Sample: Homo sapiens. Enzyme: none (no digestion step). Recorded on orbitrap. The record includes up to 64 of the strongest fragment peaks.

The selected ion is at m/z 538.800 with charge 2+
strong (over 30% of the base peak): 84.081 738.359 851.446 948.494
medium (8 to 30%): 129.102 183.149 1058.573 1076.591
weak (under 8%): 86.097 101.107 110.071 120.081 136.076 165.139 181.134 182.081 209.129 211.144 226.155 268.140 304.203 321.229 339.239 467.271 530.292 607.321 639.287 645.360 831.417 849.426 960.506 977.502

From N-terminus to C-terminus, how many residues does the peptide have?
Number of residues: 9.

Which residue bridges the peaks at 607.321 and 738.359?
Gap of 131.038 observed, consistent with residue mass 131.040 for methionine (M).

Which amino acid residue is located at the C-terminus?
Valine, symbol V.

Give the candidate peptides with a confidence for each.
1. KPIMFRGEV [0.99]

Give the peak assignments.
  607.321 y5
  738.359 y6
  851.446 y7
  948.494 y8
  226.155 b2
  339.239 b3
  209.129 b2-NH3
  321.229 b3-H2O
  101.107 a1
  530.292 prec-NH3(2+)
  1076.591 prec
  183.149 internal PI-CO
  211.144 internal PI
  84.081 immonium K-NH3
  86.097 immonium L/I
  120.081 immonium F

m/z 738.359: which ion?
The peak at m/z 738.359 comes from y6, that is, the last 6 residues (MFRGEV), charge 1+.

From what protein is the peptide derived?
Ras GTPase-activating protein-binding protein 2 (G3BP2, Q9UN86), residues 392 to 400.